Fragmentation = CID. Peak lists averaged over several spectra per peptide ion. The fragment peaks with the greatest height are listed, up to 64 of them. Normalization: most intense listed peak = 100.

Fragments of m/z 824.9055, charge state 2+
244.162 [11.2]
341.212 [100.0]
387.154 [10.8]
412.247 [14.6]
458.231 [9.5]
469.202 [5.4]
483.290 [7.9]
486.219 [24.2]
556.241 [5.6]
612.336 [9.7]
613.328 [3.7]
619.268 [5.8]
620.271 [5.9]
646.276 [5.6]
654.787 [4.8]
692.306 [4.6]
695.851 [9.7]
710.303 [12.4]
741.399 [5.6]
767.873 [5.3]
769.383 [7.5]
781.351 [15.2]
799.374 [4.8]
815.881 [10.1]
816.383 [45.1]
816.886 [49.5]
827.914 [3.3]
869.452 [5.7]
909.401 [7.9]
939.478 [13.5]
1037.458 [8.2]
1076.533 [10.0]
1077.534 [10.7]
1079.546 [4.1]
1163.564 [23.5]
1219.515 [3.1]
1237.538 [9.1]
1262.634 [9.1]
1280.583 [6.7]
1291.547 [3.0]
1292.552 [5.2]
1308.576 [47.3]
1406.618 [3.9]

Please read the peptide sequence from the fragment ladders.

The neutral mass is 1647.796 Da for the 2+ precursor at m/z 824.9055.

y series, read from the C-terminus, starting from water plus a proton (19.018):
y2 244.162: +225.144 = possibly K + P
y3 341.212: +97.050 = P
y4 412.247: +71.035 = A
y5 483.290: +71.043 = A
y6 612.336: +129.046 = E
y? 939.478: +327.142 = a gap (residues unknown)
y? 1076.533: +137.055 = H
y? 1163.564: +87.031 = S
y? 1262.634: +99.070 = V
Intact peptide (MH+) less the final y ion: 386.17 = a gap (residues unknown)

From the N-terminus, the b series, with one proton (1.007) as its origin:
b? 387.154: +386.147 = a gap (residues unknown)
b? 486.219: +99.065 = V
b? 710.303: +224.084 = possibly H + S
b? 781.351: +71.048 = A
b? 909.401: +128.050 = Q
b? 1037.458: +128.057 = Q
b? 1237.538: +200.080 = possibly A + E, or C + P
b? 1308.576: +71.038 = A
Delta (MH+ - H2O - last b): 322.22 = a gap (residues unknown)

Together the steps give (386.147 Da)VSHAQQEAAP(225.144 Da), with each open stretch written as its mass.

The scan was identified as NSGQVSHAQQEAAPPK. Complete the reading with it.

NSGQ weighs 386.155, for the gap of 386.147.
PK weighs 225.148, for the gap of 225.144.
The whole peptide comes to 1647.796 Da, against 1647.796 measured.

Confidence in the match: near certain
Peak assignments: {"y(2)+": 244.162, "y(3)+": 341.212, "b(4)+": 387.154, "y(4)+": 412.247, "a(5)+": 458.231, "b(5)-NH3+": 469.202, "y(5)+": 483.290, "b(5)+": 486.219, "b(6)-NH3+": 556.241, "y(6)+": 612.336, "b(12)++": 619.268, "b(13)-NH3++": 646.276, "b(13)++": 654.787, "b(7)-H2O+": 692.306, "y(13)++": 695.851, "b(7)+": 710.303, "y(15)++": 767.873, "b(8)+": 781.351, "p-H2O++": 815.881, "p-NH3++": 816.383, "p-NH3++ isotope": 816.886, "b(9)+": 909.401, "y(9)+": 939.478, "b(10)+": 1037.458, "y(10)+": 1076.533, "y(10)+ isotope": 1077.534, "y(11)+": 1163.564, "b(12)-H2O+": 1219.515, "b(12)+": 1237.538, "y(12)+": 1262.634, "a(13)+": 1280.583, "b(13)-NH3+": 1291.547, "b(13)+": 1308.576}